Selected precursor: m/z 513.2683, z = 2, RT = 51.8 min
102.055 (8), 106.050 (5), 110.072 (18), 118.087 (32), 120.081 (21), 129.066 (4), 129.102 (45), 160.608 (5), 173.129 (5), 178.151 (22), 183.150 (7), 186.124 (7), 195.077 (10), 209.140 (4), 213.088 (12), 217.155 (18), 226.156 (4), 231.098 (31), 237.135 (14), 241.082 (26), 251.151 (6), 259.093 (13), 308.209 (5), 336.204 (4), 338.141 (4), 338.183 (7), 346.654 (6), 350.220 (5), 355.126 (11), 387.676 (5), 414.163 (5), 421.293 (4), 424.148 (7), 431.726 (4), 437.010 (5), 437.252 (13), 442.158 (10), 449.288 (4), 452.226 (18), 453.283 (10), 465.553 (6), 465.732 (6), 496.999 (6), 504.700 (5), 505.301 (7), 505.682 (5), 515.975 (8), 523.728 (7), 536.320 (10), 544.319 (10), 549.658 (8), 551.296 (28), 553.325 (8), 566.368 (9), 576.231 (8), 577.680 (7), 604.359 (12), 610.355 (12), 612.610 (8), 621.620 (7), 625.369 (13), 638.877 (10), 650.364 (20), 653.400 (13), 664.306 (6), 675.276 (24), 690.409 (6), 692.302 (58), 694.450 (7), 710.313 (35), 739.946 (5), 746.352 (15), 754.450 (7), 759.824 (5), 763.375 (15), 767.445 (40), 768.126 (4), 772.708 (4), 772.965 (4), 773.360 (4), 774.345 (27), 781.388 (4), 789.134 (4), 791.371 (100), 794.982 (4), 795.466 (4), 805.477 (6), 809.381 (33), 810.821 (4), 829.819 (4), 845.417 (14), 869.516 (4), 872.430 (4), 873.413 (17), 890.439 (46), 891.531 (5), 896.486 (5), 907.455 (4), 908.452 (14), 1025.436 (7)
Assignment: EENSLHVVV
Assignment confidence: 0.99
Mods: none; Elemental formula: C44H72N12O16; Explained intensity: 50%; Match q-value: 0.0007; Taxon: Homo sapiens; Measured neutral mass: 1024.522 Da; Residues the ladder does not order: none
Peak identities: y1+ at 118.087; y2+ at 217.155; y4+ at 453.283; y5+ at 566.368; y6+ at 653.400; y7+ at 767.445; y8+ at 896.486; b2+ at 259.093; b6+ at 710.313; b7+ at 809.381; b8+ at 908.452; b2-H2O+ at 241.082; b3-H2O+ at 355.126; b4-H2O+ at 442.158; b6-H2O+ at 692.302; b6-H2O++ at 346.654; b7-H2O+ at 791.371; b8-H2O+ at 890.439; a1+ at 102.055; a2+ at 231.098; a7+ at 781.388; int. HV-CO at 209.140; int. HV at 237.135; int. LH at 251.151; int. HVV at 336.204; int. SLH at 338.183; int. LHV at 350.220; int. SLHV at 437.252; int. LHVV at 449.288; int. NSLH at 452.226; H immonium at 110.072

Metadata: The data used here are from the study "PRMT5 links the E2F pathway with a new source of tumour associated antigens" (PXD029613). Sample organism: Homo sapiens. The sample: strain: HCT116; material: colon cancer cells. Proteolytic digestion was not part of the sample preparation. Mass spectrometer: Orbitrap Fusion Lumos.